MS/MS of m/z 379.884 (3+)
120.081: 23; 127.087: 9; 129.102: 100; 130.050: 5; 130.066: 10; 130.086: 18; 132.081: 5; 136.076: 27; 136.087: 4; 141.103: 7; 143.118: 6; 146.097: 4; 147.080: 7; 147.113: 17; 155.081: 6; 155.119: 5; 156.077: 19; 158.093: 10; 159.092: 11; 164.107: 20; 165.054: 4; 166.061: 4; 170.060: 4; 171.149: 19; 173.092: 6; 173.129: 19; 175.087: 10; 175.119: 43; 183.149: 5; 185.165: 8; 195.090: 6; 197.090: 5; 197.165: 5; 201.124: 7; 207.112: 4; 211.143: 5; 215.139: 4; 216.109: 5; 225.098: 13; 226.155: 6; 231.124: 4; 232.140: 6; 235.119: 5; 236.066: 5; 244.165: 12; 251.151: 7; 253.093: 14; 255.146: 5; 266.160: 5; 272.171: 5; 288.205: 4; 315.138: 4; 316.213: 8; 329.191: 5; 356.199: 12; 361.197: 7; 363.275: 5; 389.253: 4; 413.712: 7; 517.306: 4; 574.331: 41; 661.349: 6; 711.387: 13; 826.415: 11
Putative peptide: VVIDHGQTLR (prob. 99%)
Formula: C49H84N16O15 | Theoretical neutral mass: 1136.6302 Da | Share of listed intensity explained: 24% | Cleavages seen: 7 of 9 | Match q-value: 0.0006 | Neutral mass: 1136.630 Da | Specificity: one end was not made by the enzyme | Residues whose order the peaks leave open: V1-I3
Annotated peaks:
158.093	y1-NH3
171.149	a2
175.119	y1
288.205	y2
356.199	y6++
389.253	y3
413.712	y7++
517.306	y4
574.331	y5
711.387	y6
826.415	y7

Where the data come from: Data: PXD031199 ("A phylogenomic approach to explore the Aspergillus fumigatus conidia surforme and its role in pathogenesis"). Sample details: material: conidial surface peptides (trypsin shaving); medium: potato dextrose agar. Proteins were proteolysed with trypsin. The measurements were made on Q Exactive HF.